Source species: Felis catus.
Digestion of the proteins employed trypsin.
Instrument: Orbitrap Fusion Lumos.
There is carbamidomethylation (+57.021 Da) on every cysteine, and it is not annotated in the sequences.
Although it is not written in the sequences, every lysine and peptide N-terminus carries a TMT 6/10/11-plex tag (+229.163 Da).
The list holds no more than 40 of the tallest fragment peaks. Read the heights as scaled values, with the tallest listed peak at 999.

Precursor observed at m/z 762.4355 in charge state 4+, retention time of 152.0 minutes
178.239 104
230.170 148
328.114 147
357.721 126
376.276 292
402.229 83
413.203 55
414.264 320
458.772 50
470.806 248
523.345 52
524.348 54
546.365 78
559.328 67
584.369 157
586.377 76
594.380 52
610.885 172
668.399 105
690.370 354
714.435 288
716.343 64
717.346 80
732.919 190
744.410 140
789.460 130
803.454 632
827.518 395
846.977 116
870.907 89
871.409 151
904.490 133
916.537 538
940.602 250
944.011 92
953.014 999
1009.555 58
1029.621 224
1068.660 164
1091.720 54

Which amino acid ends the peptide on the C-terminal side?
Residue: lysine (K).

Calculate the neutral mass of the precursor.
3045.713 Da [(m/z − 1.00728) × 4].

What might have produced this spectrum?
ELSMIILLPDDIEDESTGLKK, very high

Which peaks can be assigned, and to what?
230.170: whole tag | 328.114: int(PDD) | 376.276: y1 | 546.365: y6++ | 559.328: b3 | 610.885: y7++ | 668.399: y8++ | 690.370: b4 | 732.919: y9++ | 789.460: y10++ | 803.454: b5 | 846.977: y11++ | 904.490: y12++ | 916.537: b6 | 944.011: y13-H2O++ | 953.014: y13++ | 1009.555: y14++ | 1029.621: b7 | 1091.720: y6